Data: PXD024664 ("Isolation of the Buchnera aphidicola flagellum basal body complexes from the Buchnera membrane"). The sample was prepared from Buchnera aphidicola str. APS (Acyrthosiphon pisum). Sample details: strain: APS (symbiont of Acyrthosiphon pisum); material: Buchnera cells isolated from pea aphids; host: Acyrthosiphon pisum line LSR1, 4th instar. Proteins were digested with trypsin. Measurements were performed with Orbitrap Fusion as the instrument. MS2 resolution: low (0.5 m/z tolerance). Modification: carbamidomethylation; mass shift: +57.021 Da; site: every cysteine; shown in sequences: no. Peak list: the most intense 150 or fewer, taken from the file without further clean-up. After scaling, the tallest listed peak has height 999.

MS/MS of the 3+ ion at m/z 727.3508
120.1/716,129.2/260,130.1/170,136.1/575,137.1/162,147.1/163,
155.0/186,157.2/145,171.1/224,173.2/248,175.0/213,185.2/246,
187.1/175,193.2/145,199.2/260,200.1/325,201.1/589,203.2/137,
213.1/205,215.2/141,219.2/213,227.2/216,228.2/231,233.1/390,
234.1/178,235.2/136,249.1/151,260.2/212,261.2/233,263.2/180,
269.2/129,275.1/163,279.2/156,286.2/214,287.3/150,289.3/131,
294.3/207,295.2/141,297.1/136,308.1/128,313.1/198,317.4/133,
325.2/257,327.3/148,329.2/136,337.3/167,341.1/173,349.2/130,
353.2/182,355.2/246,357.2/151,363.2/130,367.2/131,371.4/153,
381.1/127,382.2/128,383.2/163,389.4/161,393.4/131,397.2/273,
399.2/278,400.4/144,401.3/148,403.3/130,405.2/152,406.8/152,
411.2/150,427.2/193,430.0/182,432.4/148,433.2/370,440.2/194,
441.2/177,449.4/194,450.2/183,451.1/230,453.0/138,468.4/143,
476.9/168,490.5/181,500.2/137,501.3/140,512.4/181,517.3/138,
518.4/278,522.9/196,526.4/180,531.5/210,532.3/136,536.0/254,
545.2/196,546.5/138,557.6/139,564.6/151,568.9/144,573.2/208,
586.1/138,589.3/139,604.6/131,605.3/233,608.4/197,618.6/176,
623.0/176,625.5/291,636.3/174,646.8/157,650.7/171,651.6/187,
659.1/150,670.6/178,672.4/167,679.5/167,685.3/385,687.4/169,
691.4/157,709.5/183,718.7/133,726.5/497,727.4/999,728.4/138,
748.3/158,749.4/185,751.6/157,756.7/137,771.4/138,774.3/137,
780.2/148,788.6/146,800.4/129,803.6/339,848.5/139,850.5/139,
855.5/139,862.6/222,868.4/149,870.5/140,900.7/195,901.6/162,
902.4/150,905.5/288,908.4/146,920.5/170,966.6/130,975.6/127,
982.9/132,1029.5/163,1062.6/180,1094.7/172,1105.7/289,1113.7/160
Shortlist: {"SSEQLENISYGAYILYDSK": 0.85, "another sequence or form": 0.15}
Modified residues: none
Molecular formula: C97H146N22O35
Calculated mass: 2179.0321 Da
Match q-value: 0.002
Source protein: Transketolase (tkt, P57195)
Observed mass: 2179.031 Da
Residues the ladder does not order: E3-L5, E6-Y10, G11-I14, L15-Y16, D17-S18
Ion assignments: immonium Y = 136.1, y(5)+ = 625.5, y(1)-H2O+ = 129.2, b(2)+ = 175.0, b(5)+ = 545.2, y(9)+ = 1029.5, y(1)+ = 147.1, y(3)+ = 349.2